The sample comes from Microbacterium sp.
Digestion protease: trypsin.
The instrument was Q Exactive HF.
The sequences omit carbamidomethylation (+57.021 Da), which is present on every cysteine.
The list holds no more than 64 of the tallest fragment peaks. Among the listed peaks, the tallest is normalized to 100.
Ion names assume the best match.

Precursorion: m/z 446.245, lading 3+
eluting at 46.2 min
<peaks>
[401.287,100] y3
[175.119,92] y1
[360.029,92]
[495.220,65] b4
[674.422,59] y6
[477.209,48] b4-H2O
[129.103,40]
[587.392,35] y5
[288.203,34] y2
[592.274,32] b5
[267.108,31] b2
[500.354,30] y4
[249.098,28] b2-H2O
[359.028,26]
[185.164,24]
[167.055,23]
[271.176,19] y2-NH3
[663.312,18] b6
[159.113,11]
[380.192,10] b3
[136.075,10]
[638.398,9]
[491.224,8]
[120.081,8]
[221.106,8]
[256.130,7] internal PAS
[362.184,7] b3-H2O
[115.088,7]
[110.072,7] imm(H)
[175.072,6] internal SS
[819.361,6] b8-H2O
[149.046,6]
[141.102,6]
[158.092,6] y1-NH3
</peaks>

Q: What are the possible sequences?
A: EHLDPASSVLLR
ID confidence: high

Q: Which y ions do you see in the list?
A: y1, y2, y3, y4, y5 and y6.

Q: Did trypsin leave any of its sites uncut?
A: Zero.